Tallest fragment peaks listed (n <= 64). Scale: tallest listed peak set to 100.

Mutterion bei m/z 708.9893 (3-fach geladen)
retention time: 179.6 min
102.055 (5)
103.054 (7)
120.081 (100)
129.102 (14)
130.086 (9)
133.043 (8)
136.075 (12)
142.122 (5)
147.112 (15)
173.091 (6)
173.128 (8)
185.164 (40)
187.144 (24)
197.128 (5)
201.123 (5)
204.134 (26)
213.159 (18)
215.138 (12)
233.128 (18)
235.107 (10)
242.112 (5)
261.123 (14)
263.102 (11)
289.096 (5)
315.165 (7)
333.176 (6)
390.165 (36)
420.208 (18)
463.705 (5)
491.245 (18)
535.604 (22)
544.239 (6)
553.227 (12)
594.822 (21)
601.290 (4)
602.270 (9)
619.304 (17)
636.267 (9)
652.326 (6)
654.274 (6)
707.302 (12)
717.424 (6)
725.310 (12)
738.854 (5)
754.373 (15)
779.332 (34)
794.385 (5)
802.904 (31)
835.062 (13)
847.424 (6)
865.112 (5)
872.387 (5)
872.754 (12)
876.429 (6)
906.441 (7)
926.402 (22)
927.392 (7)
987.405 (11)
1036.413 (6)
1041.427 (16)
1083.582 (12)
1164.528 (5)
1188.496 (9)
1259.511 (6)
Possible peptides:
1) VLPYEYTAFDFC[Carbamidomethyl]QASEGK (prob. 99%)
Chemical formula: C97H137N21O31S | Calculated monoisotopic mass: 2123.9510 Da | Precursor mass error: -2.3 ppm | Source protein: Transmembrane 9 superfamily member 2 (TM9SF2, Q99805) | Neutral mass: 2123.946 Da
Labelled peaks: y1 at 147.112, y2 at 204.134, y3 at 333.176, y4 at 420.208, y5 at 491.245, y6 at 619.304, y7 at 779.332, y7^2 at 390.165, y8 at 926.402, y8^2 at 463.705, y9 at 1041.427, y10 at 1188.496, b2 at 213.159, y1-H2O at 129.102, y1-NH3 at 130.086, y3-H2O at 315.165, y6-H2O at 601.290, y6-NH3 at 602.270, a2 at 185.164, TA internal at 173.091, PY-CO internal at 233.128, FD-CO internal at 235.107, PY internal at 261.123, FD internal at 263.102, C[Carbamidomethyl]Q internal at 289.096, PYEY internal at 553.227, PYEYT internal at 654.274, PYEYTA internal at 725.310, imm E at 102.055, imm F at 120.081, imm C(cam) at 133.043, imm Y at 136.075

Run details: Sample from Homo sapiens. Experimental condition: material: colorectal tissue, microdissected cells (FFPE); clinical group: normal mucosa. Fragmentation method: HCD.